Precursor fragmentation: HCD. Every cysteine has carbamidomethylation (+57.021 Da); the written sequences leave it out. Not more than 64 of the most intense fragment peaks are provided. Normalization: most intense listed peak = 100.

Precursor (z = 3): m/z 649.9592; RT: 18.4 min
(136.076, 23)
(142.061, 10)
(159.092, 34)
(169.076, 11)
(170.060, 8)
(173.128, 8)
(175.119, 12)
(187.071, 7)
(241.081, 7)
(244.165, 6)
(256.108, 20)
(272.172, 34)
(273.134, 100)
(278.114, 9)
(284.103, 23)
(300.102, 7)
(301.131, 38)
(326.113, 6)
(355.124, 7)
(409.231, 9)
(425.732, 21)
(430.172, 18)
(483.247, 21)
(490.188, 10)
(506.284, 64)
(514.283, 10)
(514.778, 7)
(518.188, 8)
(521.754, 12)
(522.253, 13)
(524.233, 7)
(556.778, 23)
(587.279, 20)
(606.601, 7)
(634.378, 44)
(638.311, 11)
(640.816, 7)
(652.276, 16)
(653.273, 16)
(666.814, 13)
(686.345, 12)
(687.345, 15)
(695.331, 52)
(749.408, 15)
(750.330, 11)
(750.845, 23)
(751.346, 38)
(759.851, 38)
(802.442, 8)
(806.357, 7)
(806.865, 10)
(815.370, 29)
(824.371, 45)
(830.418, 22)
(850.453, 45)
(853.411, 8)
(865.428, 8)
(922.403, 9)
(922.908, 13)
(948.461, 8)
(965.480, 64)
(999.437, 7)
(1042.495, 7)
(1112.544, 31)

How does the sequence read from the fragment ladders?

For precursor m/z 649.9592 and charge 3+: neutral mass 1946.856 Da.

y ions read from the C-terminal end; the starting point is water plus a proton (19.018):
y1 175.119: +156.101 = R
y2 272.172: +97.053 = P
y3 409.231: +137.059 = H
y4 506.284: +97.053 = P
y5 634.378: +128.094 = K
y6 749.408: +115.030 = D
y7 850.453: +101.045 = T
y8 965.480: +115.027 = perhaps D
y9 1112.544: +147.064 = F
From the last y ion to the whole peptide (MH+): 835.32 = residues not identified by this step

b ions read from the N-terminal end; the starting point is a proton (1.007):
b2 301.131: +300.124 = possibly H + Y, or N + W
b3 430.172: +129.041 = E

b 430.172 plus y 1112.544 differs from the neutral mass plus two protons by 406.15 = residues not identified by this step

Reading, N- to C-terminus: (300.124 Da)E(406.15 Da)F(115.027 Da)TDKPHPR (unresolved stretches are given as masses).

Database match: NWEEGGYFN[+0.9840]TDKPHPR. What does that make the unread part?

Gap 300.124 -> NW (300.122)
Gap 406.15 -> EGGY (406.149)
Gap 115.027 -> N[+0.9840] (115.027)
The peptide's calculated mass is 1946.855 Da.

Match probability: 99%
Explained peaks:
mz,ion
136.076,imm Y
159.092,imm W
175.119,y1
187.071,EG internal
272.172,y2
273.134,a2
278.114,GGY internal
284.103,b2-NH3
301.131,b2
409.231,y3
425.732,y7²⁺
430.172,b3
483.247,y8²⁺
506.284,y4
556.778,y9²⁺
634.378,y5
638.311,y10²⁺
666.814,y11²⁺
695.331,y12²⁺
749.408,y6
750.845,y13-H2O²⁺
751.346,y13-NH3²⁺
759.851,y13²⁺
815.370,y14-H2O²⁺
824.371,y14²⁺
850.453,y7
948.461,y8-NH3
965.480,y8
1112.544,y9